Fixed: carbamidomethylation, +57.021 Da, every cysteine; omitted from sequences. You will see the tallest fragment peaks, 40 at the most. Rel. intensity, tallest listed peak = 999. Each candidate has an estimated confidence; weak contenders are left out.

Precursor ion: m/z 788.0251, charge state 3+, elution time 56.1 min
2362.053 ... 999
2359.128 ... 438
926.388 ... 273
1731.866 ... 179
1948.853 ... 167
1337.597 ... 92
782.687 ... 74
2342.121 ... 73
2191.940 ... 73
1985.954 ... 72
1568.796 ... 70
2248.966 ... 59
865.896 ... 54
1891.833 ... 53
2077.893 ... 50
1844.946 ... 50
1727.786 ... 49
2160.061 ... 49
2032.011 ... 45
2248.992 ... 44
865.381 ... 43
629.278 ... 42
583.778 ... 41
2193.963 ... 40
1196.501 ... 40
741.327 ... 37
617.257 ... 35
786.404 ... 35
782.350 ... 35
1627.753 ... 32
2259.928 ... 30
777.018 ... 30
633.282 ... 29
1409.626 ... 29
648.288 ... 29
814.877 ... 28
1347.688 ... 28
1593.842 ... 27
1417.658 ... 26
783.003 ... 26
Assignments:
| m/z | ion |
|---|---|
| 926.39 | y8 |
| 1196.50 | y11 +NGV |
| 648.29 | y12++ +V |
| 1409.63 | y13 +N |
| 1627.75 | y15 +FA |
| 1891.83 | y17 +YT |
| 1948.85 | y18 +G |
| 2077.89 | y19 +E |
| 2191.94 | y20 +N |
| 2248.97 | y21 +G |
| 1337.60 | b13 |
| 617.26 | b6-NH3 |
| 865.38 | b8-NH3 |
| 782.35 | precursor-NH3+++ |
| 2362.05 | precursor |
| 782.69 | precursor-NH3+++ 13C |
Matches: {"LGNEGYTFANVNGVPEAHDDDK": "very strong, 99%"}
Modified residues: none
Molecular formula: C101H148N28O38
Theoretical neutral mass: 2361.0509 Da
Error: +1.1 ppm
Matched intensity: 57%
Bond coverage: 11 of 21
Observed mass: 2361.053 Da
Order not shown by the fragments: Y6-T7, F8-A9, N12-G13, P15-K22

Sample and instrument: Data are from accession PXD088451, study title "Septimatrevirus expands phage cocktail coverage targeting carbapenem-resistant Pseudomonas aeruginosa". Protein digestion was performed with trypsin. The measurements were made on timsTOF HT.